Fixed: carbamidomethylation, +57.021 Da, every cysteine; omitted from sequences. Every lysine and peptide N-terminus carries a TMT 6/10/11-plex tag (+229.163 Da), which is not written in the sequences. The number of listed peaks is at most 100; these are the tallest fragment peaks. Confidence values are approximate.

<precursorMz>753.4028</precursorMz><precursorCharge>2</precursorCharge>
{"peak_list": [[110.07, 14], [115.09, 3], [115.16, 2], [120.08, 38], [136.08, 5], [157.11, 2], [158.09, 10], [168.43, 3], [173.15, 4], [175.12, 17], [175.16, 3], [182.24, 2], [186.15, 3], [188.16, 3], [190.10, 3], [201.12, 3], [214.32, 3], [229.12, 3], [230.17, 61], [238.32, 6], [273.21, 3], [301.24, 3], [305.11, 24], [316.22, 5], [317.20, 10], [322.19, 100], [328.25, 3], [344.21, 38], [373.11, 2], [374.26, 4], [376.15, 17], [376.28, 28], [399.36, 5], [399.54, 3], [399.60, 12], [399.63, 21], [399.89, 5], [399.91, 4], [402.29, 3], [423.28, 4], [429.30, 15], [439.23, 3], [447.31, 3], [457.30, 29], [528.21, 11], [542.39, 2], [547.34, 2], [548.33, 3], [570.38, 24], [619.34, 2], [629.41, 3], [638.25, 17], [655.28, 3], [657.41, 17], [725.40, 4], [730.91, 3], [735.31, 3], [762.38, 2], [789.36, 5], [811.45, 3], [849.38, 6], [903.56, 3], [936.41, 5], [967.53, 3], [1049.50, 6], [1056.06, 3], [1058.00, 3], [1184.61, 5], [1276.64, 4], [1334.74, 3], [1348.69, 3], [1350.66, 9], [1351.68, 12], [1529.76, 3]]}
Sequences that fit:
1. NIISPPW[+31.9898]DFR 0.90
PTMs: dioxidation on W7 | Monoisotopic mass: 1504.7877 Da | Precursor error: +2.2 ppm | Intensity explained: 60% | Protein: CDC16 cell division cycle 16 homolog (S. cerevisiae) (Cdc16, Q4V884) | Protein's organism: Rattus norvegicus | Neutral mass: 1504.791 Da
Ion assignments: y2 at 322.19 | tag ion at 230.17 | b1 at 344.21 | F immonium at 120.08 | b2 at 457.30 | b3 at 570.38 | y1 at 175.12 | b4 at 657.41 | y4-17 at 638.25 | a2 at 429.30 | internal-PPW[+31.9898]D at 528.21 | y1-17 at 158.09 | y6 at 849.38 | y8 at 1049.50 | y7 at 936.41 | b8 at 1184.61 | a1 at 316.22 | a4 at 629.41 | y4 at 655.28 | y5-17 at 735.31 | internal-IS at 201.12 | a3 at 542.39 | y1-18 at 157.11

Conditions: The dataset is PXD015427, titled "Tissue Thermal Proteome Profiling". The material is from Rattus norvegicus. The protein sample was treated with trypsin for digestion. Note that the data were acquired on Q Exactive with HCD fragmentation.